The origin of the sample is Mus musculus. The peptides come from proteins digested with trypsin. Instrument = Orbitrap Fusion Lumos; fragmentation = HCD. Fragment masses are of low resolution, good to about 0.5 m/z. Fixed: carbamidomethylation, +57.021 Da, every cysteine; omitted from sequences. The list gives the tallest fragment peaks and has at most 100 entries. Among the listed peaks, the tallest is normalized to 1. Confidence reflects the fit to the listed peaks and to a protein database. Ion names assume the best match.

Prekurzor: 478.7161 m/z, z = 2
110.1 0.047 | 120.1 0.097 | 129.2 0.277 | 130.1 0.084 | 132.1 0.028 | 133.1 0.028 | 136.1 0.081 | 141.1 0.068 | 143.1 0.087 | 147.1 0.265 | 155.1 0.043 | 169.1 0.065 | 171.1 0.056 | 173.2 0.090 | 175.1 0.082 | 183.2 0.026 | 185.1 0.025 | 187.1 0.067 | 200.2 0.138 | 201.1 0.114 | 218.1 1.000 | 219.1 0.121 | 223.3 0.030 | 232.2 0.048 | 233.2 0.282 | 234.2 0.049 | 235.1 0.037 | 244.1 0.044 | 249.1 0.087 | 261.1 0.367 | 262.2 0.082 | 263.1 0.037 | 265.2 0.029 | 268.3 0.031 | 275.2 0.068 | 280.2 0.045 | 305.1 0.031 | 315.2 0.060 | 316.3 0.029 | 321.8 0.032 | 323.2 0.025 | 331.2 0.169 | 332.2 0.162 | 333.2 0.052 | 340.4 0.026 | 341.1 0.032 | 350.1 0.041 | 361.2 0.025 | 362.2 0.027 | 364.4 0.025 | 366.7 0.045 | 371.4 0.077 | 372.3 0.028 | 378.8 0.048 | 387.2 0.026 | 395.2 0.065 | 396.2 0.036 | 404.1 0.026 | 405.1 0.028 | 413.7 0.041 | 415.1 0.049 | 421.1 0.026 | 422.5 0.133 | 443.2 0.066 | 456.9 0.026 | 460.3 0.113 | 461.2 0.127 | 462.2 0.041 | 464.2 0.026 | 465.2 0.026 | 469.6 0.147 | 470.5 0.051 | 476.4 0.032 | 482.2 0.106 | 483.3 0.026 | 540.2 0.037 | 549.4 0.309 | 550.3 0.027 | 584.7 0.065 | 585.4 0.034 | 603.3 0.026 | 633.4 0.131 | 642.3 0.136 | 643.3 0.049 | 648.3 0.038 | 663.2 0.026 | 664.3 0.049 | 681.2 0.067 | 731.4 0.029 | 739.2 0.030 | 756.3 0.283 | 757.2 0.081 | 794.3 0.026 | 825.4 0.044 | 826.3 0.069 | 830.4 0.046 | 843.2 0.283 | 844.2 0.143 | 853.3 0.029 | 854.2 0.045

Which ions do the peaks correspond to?
175.1 y1
395.2 y3
482.2 y4
642.3 y5
756.3 y6
843.2 y7
464.2 y4-H2O
465.2 y4-NH3
826.3 y7-NH3
183.2 b2-H2O
173.2 a2
469.6 p-H2O^2
136.1 Imm-Y
483.3 y4 iso1
643.3 y5 iso1
757.2 y6 iso1
844.2 y7 iso1

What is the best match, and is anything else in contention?
  LSNCSYGR (firm, 99%)

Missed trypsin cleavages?
Zero missed sites.

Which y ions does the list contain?
y1, y3, y4, y5, y6 and y7.